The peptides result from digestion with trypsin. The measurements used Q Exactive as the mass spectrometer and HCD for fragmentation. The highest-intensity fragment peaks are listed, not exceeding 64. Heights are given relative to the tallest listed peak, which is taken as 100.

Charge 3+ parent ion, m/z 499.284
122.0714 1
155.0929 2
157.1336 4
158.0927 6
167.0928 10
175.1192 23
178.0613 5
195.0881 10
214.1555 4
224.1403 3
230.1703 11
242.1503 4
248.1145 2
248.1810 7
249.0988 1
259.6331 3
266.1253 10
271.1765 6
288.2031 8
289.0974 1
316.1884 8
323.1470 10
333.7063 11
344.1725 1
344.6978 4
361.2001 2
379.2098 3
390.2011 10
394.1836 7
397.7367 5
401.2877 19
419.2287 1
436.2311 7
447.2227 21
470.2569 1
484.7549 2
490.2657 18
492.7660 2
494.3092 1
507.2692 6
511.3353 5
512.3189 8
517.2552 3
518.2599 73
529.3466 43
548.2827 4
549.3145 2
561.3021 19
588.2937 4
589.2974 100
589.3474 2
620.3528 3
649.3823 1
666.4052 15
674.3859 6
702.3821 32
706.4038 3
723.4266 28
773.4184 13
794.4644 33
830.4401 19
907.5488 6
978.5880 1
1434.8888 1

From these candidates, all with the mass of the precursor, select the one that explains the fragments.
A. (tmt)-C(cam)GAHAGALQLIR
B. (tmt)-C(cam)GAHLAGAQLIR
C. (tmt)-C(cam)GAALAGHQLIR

C
Matched b and y ions by option: 9 for A, 9 for B and 19 for C.

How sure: 99%
Peak identities: b4 = 589.2974, b3 = 518.2599, y4 = 529.3466, y7 = 794.4644, b5 = 702.3821, y6 = 723.4266, y1 = 175.1192, b2 = 447.2227, y3 = 401.2877, a4 = 561.3021, b7 = 830.4401, a3 = 490.2657, y5 = 666.4052, b6 = 773.4184, y5^2 = 333.7063, cleaved tag = 230.1703, b1 = 390.2011, internal-GH = 195.0881, internal-GHQ = 323.1470, internal-HQ = 266.1253, internal-GH-CO = 167.0928, y2 = 288.2031, y4-NH3 = 512.3189, internal-GHQL = 436.2311, internal-AGHQ = 394.1836, a5 = 674.3859, y1-NH3 = 158.0927, y2-NH3 = 271.1765, y8 = 907.5488, y4-H2O = 511.3353, y7^2 = 397.7367, internal-QL = 242.1503, internal-QL-CO = 214.1555, b9^2 = 548.2827, internal-HQL = 379.2098, y6-NH3 = 706.4038, y5-NH3 = 649.3823, y9 = 978.5880, a2 = 419.2287